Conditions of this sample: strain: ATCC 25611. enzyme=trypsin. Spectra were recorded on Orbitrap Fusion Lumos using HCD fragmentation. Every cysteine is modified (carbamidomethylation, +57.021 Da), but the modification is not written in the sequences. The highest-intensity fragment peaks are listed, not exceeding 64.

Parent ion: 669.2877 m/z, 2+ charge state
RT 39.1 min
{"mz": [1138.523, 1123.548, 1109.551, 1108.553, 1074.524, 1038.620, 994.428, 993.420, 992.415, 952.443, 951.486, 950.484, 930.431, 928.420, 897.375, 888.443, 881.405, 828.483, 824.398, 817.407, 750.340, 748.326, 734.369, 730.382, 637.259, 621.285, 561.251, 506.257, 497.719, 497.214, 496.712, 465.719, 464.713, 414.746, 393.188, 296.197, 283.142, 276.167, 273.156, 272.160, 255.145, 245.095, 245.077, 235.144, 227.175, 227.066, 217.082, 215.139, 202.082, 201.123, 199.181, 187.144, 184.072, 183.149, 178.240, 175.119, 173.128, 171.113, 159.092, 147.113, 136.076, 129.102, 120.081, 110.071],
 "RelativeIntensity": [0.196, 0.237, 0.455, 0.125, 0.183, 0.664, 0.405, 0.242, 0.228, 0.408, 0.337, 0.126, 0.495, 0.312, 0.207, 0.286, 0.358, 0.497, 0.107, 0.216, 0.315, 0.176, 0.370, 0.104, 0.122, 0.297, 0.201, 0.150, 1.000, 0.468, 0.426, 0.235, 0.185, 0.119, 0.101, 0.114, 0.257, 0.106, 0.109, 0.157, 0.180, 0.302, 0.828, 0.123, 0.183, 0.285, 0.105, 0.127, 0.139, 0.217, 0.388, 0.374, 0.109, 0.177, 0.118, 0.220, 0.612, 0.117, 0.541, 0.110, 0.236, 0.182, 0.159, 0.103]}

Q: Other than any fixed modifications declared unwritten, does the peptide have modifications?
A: Yes - oxidation on M5 and dioxidation on W9.

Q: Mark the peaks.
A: 497.719 (y7++), 245.077 (b2), 159.092 (immonium W), 930.431 (y7-CH4SO), 994.428 (y7), 750.340 (y5), 227.066 (b2-H2O), 465.719 (y7-CH4SO++), 175.119 (y1), 897.375 (y6), 637.259 (y4), 217.082 (a2), 393.188 (y2)

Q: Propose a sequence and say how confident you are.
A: EDVPM[+15.9949]LDEW[+31.9898]R, fairly confident

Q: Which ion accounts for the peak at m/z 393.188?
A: Ion: y2. m/z: 393.188. Corresponds to the last 2 residues (WR), charge 1+.

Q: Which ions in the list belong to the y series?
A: y1, y2, y4, y5, y6 and y7.

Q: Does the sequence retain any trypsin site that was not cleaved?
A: No.